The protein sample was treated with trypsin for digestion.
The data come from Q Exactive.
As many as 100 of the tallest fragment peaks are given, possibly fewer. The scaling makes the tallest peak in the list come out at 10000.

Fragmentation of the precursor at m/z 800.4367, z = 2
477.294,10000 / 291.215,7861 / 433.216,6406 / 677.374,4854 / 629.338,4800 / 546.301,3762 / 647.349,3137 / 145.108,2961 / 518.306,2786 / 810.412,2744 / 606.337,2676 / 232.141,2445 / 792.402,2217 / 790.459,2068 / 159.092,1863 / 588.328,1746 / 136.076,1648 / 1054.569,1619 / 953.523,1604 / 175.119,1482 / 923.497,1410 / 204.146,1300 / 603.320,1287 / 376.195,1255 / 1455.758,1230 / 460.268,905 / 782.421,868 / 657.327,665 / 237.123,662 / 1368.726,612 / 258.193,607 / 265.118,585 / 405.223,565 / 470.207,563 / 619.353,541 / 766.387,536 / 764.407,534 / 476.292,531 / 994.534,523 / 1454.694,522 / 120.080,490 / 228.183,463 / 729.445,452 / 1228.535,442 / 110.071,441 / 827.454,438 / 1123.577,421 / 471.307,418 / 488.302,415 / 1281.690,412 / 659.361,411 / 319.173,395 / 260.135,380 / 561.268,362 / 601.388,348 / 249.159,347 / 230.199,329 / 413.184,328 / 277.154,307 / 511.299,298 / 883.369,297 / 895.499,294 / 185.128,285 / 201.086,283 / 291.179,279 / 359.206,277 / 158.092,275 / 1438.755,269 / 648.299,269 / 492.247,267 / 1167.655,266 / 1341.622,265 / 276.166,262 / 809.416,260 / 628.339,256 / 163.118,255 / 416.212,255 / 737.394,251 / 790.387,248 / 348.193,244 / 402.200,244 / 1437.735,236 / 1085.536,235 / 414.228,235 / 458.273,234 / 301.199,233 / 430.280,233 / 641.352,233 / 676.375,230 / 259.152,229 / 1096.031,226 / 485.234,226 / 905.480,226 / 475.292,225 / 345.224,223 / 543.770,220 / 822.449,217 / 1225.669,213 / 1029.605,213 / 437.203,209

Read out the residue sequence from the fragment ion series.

The precursor at m/z 800.4367 with charge 2+ has a neutral mass of 1598.859 Da.

y series read C-terminus first; origin at water plus a proton (19.018):
y1 291.215: +272.197 = K(+144.10)
y2 477.294: +186.079 = W
y3 606.337: +129.043 = E
y4 677.374: +71.037 = A
y5 790.459: +113.085 = L/I
y6 953.523: +163.064 = Y
y7 1054.569: +101.046 = T
y8 1167.655: +113.086 = L/I
y? 1281.690: +114.035 = perhaps N, or G + G
y? 1368.726: +87.036 = S
From the end of the y ladder to the whole peptide (MH+): 231.14 = S with the terminal +144.10

Stepping through the b ions from the N-terminus, beginning from a proton (1.007):
b1 232.141: +231.134 = S with the terminal +144.10
b2 319.173: +87.032 = S
b3 376.195: +57.022 = G
b4 433.216: +57.021 = G
b5 546.301: +113.085 = L/I
b6 647.349: +101.048 = T
b7 810.412: +163.063 = Y
b8 923.497: +113.085 = L/I
b9 994.534: +71.037 = A
b10 1123.577: +129.043 = E
The gap from the last b ion to the whole peptide (MH+, less water) is 458.28, which corresponds to a gap that fits K(+144.10) + W (order open)

For the matched peptide, [iTRAQ4plex]-SSGGLTYIAEWK[iTRAQ4plex], the calculated mass is 1598.855 Da. The ladders do not distinguish L from I.

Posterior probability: 99%
Interpreted peaks:
136.076: immonium Y
145.108: whole tag
159.092: immonium W
185.128: IA internal
201.086: AE internal
204.146: a1
232.141: b1
237.123: TY-CO internal
249.159: YI-CO internal
265.118: TY internal
277.154: YI internal
291.179: a2
291.215: y1
319.173: b2
348.193: YIA internal
376.195: b3
405.223: a4
433.216: b4
460.268: y2-NH3
477.294: y2
518.306: a5
546.301: b5
588.328: y3-H2O
606.337: y3
619.353: a6
629.338: b6-H2O
641.352: y10²⁺
647.349: b6
659.361: y4-H2O
677.374: y4
782.421: a7
790.459: y5
792.402: b7-H2O
810.412: b7
895.499: a8
905.480: b8-H2O
923.497: b8
953.523: y6
994.534: b9
1054.569: y7
1123.577: b10
1167.655: y8
1281.690: y10
1368.726: y11